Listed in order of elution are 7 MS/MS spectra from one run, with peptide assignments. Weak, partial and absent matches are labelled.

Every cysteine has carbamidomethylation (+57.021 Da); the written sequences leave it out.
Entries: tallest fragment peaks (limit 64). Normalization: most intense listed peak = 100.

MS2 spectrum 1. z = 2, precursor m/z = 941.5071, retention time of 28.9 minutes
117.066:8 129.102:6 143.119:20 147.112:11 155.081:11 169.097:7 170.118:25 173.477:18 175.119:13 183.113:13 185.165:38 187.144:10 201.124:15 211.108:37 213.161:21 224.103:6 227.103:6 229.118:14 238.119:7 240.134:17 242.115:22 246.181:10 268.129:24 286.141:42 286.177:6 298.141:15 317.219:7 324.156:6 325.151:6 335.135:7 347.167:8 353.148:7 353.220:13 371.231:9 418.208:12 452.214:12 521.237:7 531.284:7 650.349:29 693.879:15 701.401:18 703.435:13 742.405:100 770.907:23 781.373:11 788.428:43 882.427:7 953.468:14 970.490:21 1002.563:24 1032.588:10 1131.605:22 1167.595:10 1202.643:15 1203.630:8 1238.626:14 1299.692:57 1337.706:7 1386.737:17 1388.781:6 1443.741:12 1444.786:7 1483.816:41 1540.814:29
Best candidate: LVEPGSPAEK[hydroxyisobutyryl]SGLLAGDR
Conf.: fairly confident, 90%
Theoretical neutral mass: 1880.9844 Da
Ions assigned:
117.066 8 n/a
129.102 6 n/a
143.119 20 n/a
147.112 11 n/a
155.081 11 n/a
169.097 7 n/a
170.118 25 n/a
173.477 18 n/a
175.119 13 y(1)
183.113 13 n/a
185.165 38 a(2)
187.144 10 n/a
201.124 15 n/a
211.108 37 n/a
213.161 21 b(2)
224.103 6 int. PGS-H2O
227.103 6 n/a
229.118 14 n/a
238.119 7 n/a
240.134 17 n/a
242.115 22 int. PGS
246.181 10 n/a
268.129 24 n/a
286.141 42 n/a
286.177 6 n/a
298.141 15 int. PAE
317.219 7 n/a
324.156 6 n/a
325.151 6 n/a
335.135 7 n/a
347.167 8 y(3)
353.148 7 n/a
353.220 13 n/a
371.231 9 int. SGLL
418.208 12 y(4)
452.214 12 n/a
521.237 7 n/a
531.284 7 y(5)
650.349 29 y(12) 2+
693.879 15 y(13) 2+
701.401 18 y(7)
703.435 13 n/a
742.405 100 n/a
770.907 23 y(15) 2+
781.373 11 n/a
788.428 43 y(8)
882.427 7 n/a
953.468 14 n/a
970.490 21 n/a
1002.563 24 y(9)
1032.588 10 n/a
1131.605 22 y(10)
1167.595 10 n/a
1202.643 15 y(11)
1203.630 8 n/a
1238.626 14 b(12)
1299.692 57 y(12)
1337.706 7 n/a
1386.737 17 y(13)
1388.781 6 n/a
1443.741 12 y(14)
1444.786 7 n/a
1483.816 41 n/a
1540.814 29 y(15)

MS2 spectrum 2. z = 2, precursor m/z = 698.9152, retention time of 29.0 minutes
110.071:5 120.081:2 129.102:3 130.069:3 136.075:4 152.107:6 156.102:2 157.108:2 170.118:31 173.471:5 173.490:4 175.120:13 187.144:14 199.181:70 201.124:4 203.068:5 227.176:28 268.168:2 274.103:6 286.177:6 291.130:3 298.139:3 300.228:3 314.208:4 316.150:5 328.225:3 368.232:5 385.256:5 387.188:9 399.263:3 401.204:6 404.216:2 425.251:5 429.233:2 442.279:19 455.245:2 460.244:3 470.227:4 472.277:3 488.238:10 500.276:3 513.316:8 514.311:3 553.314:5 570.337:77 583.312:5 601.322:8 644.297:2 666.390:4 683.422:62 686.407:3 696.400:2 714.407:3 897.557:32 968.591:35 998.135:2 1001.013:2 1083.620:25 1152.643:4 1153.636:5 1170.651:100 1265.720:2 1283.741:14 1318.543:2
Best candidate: ILSDAK[hydroxyisobutyryl]LGAGPLR
Conf.: fairly confident, 90%
Theoretical neutral mass: 1395.8086 Da
Species: Mus musculus
Ions assigned:
110.071 5 n/a
120.081 2 n/a
129.102 3 n/a
130.069 3 n/a
136.075 4 n/a
152.107 6 n/a
156.102 2 n/a
157.108 2 y(1)-H2O
170.118 31 n/a
173.471 5 n/a
173.490 4 n/a
175.120 13 y(1)
187.144 14 n/a
199.181 70 a(2)
201.124 4 int. LS
203.068 5 int. SD
227.176 28 b(2)
268.168 2 int. GPL
274.103 6 int. SDA
286.177 6 int. AK[hydroxyisobutyryl]
291.130 3 n/a
298.139 3 int. LSD-H2O
300.228 3 int. K[hydroxyisobutyryl]L-CO
314.208 4 b(3)
316.150 5 int. LSD
328.225 3 int. K[hydroxyisobutyryl]L
368.232 5 y(3)-NH3
385.256 5 y(3)
387.188 9 int. LSDA
399.263 3 int. AK[hydroxyisobutyryl]L
401.204 6 int. DAK[hydroxyisobutyryl]
404.216 2 n/a
425.251 5 y(4)-NH3
429.233 2 b(4)
442.279 19 y(4)
455.245 2 n/a
460.244 3 n/a
470.227 4 n/a
472.277 3 a(5)
488.238 10 int. SDAK[hydroxyisobutyryl]
500.276 3 b(5)
513.316 8 y(5)
514.311 3 n/a
553.314 5 y(6)-NH3
570.337 77 y(6)
583.312 5 n/a
601.322 8 n/a
644.297 2 n/a
666.390 4 y(7)-NH3
683.422 62 y(7)
686.407 3 a(6)
696.400 2 b(6)-H2O
714.407 3 b(6)
897.557 32 y(8)
968.591 35 y(9)
998.135 2 n/a
1001.013 2 n/a
1083.620 25 y(10)
1152.643 4 y(11)-H2O
1153.636 5 y(11)-NH3
1170.651 100 y(11)
1265.720 2 y(12)-H2O
1283.741 14 y(12)
1318.543 2 n/a

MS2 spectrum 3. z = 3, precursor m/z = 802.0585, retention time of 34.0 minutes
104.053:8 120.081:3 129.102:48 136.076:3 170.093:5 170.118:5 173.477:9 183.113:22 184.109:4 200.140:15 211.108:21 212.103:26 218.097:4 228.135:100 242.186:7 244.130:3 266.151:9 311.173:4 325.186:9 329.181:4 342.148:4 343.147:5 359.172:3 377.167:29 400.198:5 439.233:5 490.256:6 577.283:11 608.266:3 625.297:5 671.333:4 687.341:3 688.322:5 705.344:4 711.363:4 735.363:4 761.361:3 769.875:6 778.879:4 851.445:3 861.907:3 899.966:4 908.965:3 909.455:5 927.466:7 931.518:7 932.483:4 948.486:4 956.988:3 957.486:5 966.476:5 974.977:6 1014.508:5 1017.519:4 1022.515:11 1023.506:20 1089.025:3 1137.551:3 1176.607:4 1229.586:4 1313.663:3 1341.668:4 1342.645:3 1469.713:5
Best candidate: no peptide assigned

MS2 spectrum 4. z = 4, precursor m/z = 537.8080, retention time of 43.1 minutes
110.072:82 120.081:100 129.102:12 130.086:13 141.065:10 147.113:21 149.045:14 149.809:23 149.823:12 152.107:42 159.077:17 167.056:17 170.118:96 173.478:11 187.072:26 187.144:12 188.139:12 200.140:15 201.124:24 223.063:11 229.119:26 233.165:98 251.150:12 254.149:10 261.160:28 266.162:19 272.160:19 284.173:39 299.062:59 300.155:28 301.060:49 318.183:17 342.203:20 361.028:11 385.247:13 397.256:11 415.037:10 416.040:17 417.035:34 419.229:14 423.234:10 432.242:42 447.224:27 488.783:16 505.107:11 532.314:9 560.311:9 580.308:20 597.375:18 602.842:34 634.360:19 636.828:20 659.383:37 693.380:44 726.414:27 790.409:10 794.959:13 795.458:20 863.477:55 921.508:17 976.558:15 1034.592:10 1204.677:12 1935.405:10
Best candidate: FIGELGK[hydroxyisobutyryl]LDLIHESILHK
Conf.: fairly confident, 90%
Theoretical neutral mass: 2147.1990 Da
Species: Mus musculus
Ions assigned:
110.072 82 Imm-H
120.081 100 Imm-F
129.102 12 y(1)-H2O
130.086 13 y(1)-NH3
141.065 10 n/a
147.113 21 y(1)
149.045 14 n/a
149.809 23 n/a
149.823 12 n/a
152.107 42 n/a
159.077 17 int. GE-CO
167.056 17 n/a
170.118 96 n/a
173.478 11 n/a
187.072 26 int. GE
187.144 12 n/a
188.139 12 n/a
200.140 15 n/a
201.124 24 int. SI
223.063 11 n/a
229.119 26 int. LD
233.165 98 a(2)
251.150 12 int. IH
254.149 10 n/a
261.160 28 b(2)
266.162 19 y(2)-H2O
272.160 19 int. GK[hydroxyisobutyryl]
284.173 39 y(2)
299.062 59 n/a
300.155 28 int. IGE
301.060 49 n/a
318.183 17 b(3)
342.203 20 int. LDL
361.028 11 n/a
385.247 13 int. LGK[hydroxyisobutyryl]
397.256 11 y(3)
415.037 10 n/a
416.040 17 n/a
417.035 34 n/a
419.229 14 a(4)
423.234 10 y(7)-H2O 2+
432.242 42 y(7) 2+
447.224 27 b(4)
488.783 16 y(8) 2+
505.107 11 n/a
532.314 9 a(5)
560.311 9 b(5)
580.308 20 n/a
597.375 18 y(5)
602.842 34 y(10) 2+
634.360 19 b(11)-H2O 2+
636.828 20 n/a
659.383 37 y(11) 2+
693.380 44 n/a
726.414 27 y(6)
790.409 10 n/a
794.959 13 y(13) 2+
795.458 20 y(13) 2+ isotope
863.477 55 y(7)
921.508 17 n/a
976.558 15 y(8)
1034.592 10 n/a
1204.677 12 y(10)
1935.405 10 n/a

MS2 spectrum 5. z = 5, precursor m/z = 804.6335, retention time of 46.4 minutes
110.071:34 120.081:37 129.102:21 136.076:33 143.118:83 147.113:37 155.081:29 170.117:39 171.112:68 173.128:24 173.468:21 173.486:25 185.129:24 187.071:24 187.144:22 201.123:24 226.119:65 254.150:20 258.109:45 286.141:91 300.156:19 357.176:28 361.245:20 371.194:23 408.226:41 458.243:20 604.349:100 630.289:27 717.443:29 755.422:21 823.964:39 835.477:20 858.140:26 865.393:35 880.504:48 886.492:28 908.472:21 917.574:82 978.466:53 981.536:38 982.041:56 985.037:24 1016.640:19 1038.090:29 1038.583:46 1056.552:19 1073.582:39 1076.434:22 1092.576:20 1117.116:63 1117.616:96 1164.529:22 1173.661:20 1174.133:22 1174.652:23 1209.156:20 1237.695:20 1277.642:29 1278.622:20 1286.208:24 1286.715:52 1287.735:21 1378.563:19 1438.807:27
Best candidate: VADALANAAGHLDDLPGALSALSDLHAHK[hydroxyisobutyryl]LRVDPVNFK isolated at M+1
Conf.: fairly confident, 90%
Theoretical neutral mass: 4017.1072 Da
Ions assigned:
110.071 34 Imm-H
120.081 37 Imm-F
129.102 21 y(1)-H2O
136.076 33 n/a
143.118 83 a(2)
147.113 37 y(1)
155.081 29 int. PG
170.117 39 n/a
171.112 68 b(2)
173.128 24 int. LS-CO
173.468 21 n/a
173.486 25 n/a
185.129 24 int. AL
187.071 24 int. AD
187.144 22 n/a
201.123 24 int. LS
226.119 65 int. PGA
254.150 20 y(4) 2+
258.109 45 int. ADA
286.141 91 b(3)
300.156 19 int. DAL
357.176 28 b(4)
361.245 20 n/a
371.194 23 int. ADAL
408.226 41 y(3)
458.243 20 int. PVNF
604.349 100 y(5)
630.289 27 n/a
717.443 29 n/a
755.422 21 y(12) 2+
823.964 39 y(13) 2+
835.477 20 n/a
858.140 26 n/a
865.393 35 n/a
880.504 48 y(14) 2+
886.492 28 n/a
908.472 21 n/a
917.574 82 n/a
978.466 53 n/a
981.536 38 y(16) 2+
982.041 56 y(16) 2+ isotope
985.037 24 n/a
1016.640 19 n/a
1038.090 29 y(17) 2+
1038.583 46 y(17) 2+ isotope
1056.552 19 n/a
1073.582 39 y(18) 2+
1076.434 22 n/a
1092.576 20 n/a
1117.116 63 y(19) 2+
1117.616 96 y(19) 2+ isotope
1164.529 22 n/a
1173.661 20 y(20) 2+
1174.133 22 n/a
1174.652 23 n/a
1209.156 20 y(21) 2+
1237.695 20 y(22) 2+
1277.642 29 n/a
1278.622 20 n/a
1286.208 24 y(23) 2+
1286.715 52 y(23) 2+ isotope
1287.735 21 n/a
1378.563 19 n/a
1438.807 27 y(11)

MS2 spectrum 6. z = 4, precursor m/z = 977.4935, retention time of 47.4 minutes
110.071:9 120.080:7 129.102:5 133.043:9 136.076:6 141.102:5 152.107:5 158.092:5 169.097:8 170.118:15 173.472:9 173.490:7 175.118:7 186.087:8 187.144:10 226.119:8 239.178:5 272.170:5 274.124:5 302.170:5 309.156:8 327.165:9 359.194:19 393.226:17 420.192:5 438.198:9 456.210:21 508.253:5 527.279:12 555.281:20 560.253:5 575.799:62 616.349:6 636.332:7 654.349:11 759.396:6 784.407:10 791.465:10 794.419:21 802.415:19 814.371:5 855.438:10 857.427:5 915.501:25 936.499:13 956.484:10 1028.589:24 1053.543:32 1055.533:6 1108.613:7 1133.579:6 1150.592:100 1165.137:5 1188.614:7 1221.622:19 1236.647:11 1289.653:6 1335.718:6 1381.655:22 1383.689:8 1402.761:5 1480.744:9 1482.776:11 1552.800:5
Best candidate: KK[hydroxyisobutyryl]CLGELICTLNAAN[Deamidated]VPAGTEVVCAPPTAYIDFAR
Conf.: doubtful, 25%
Not ruled out: KK[hydroxyisobutyryl]CLGELICTLNAANVPAGTEVVCAPPTAYIDFAR isolated at M+1 (doubtful, 5%)
Ions assigned for the first candidate:
110.071 9 n/a
120.080 7 Imm-F
129.102 5 n/a
133.043 9 Imm-C(cam)
136.076 6 Imm-Y
141.102 5 int. PA-CO
152.107 5 n/a
158.092 5 y(1)-NH3
169.097 8 int. PA
170.118 15 n/a
173.472 9 n/a
173.490 7 n/a
175.118 7 y(1)
186.087 8 int. NA
187.144 10 n/a
226.119 8 int. PAG
239.178 5 n/a
272.170 5 n/a
274.124 5 int. CL
302.170 5 y(5)-H2O 2+
309.156 8 n/a
327.165 9 int. PAGT
359.194 19 n/a
393.226 17 y(3)
420.192 5 n/a
438.198 9 n/a
456.210 21 int. PAGTE
508.253 5 y(4)
527.279 12 y(9) 2+
555.281 20 int. PAGTEV
560.253 5 n/a
575.799 62 y(10) 2+
616.349 6 b(4)
636.332 7 b(10)-H2O 2+
654.349 11 n/a
759.396 6 n/a
784.407 10 y(6)
791.465 10 n/a
794.419 21 b(13) 2+
802.415 19 b(6)
814.371 5 n/a
855.438 10 y(7)
857.427 5 n/a
915.501 25 b(7)
936.499 13 n/a
956.484 10 y(8)
1028.589 24 b(8)
1053.543 32 y(9)
1055.533 6 n/a
1108.613 7 n/a
1133.579 6 y(10)-NH3
1150.592 100 y(10)
1165.137 5 n/a
1188.614 7 b(9)
1221.622 19 y(11)
1236.647 11 n/a
1289.653 6 b(10)
1335.718 6 n/a
1381.655 22 y(12)
1383.689 8 n/a
1402.761 5 b(11)
1480.744 9 y(13)
1482.776 11 n/a
1552.800 5 n/a

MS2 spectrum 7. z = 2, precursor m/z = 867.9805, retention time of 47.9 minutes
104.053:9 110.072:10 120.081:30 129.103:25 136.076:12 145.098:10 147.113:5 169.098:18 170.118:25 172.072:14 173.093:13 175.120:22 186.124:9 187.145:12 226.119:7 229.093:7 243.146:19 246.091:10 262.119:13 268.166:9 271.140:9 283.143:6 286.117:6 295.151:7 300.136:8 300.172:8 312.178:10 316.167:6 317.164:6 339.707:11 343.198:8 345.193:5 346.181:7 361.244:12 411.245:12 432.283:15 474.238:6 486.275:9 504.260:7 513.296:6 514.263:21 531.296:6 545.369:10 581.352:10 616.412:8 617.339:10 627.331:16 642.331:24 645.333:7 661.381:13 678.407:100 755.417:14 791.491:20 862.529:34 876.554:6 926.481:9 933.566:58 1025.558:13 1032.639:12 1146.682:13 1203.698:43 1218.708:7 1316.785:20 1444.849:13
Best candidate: TAMNVNDLFLAIAK[hydroxyisobutyryl]K
Conf.: tentative, 40%
Ions assigned:
104.053 9 Imm-M
110.072 10 n/a
120.081 30 Imm-F
129.103 25 y(1)-H2O
136.076 12 n/a
145.098 10 a(2)
147.113 5 y(1)
169.098 18 n/a
170.118 25 n/a
172.072 14 n/a
173.093 13 b(2)
175.120 22 n/a
186.124 9 n/a
187.145 12 n/a
226.119 7 n/a
229.093 7 n/a
243.146 19 n/a
246.091 10 n/a
262.119 13 n/a
268.166 9 n/a
271.140 9 n/a
283.143 6 n/a
286.117 6 n/a
295.151 7 n/a
300.136 8 n/a
300.172 8 n/a
312.178 10 n/a
316.167 6 n/a
317.164 6 n/a
339.707 11 n/a
343.198 8 n/a
345.193 5 n/a
346.181 7 n/a
361.244 12 y(2)
411.245 12 n/a
432.283 15 y(3)
474.238 6 n/a
486.275 9 n/a
504.260 7 n/a
513.296 6 n/a
514.263 21 n/a
531.296 6 n/a
545.369 10 y(4)
581.352 10 n/a
616.412 8 y(5)
617.339 10 n/a
627.331 16 n/a
642.331 24 n/a
645.333 7 n/a
661.381 13 n/a
678.407 100 n/a
755.417 14 n/a
791.491 20 n/a
862.529 34 n/a
876.554 6 y(7)
926.481 9 n/a
933.566 58 n/a
1025.558 13 n/a
1032.639 12 n/a
1146.682 13 n/a
1203.698 43 n/a
1218.708 7 y(10)
1316.785 20 n/a
1444.849 13 n/a

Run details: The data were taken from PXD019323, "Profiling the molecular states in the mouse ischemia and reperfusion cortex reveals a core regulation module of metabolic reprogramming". The sample was obtained from Mus musculus. Brain tissue lysed in 8 M urea, reduced, alkylated, trypsin digested; lactylpeptides enriched with pan anti-lactyllysine antibody beads; nanoLC (EASY-nLC 1000, 15 cm C18) on Q Exactive Plus, DDA top 12. The sample was digested using trypsin. The mass spectrometer used was Q Exactive Plus, with HCD as the fragmentation method.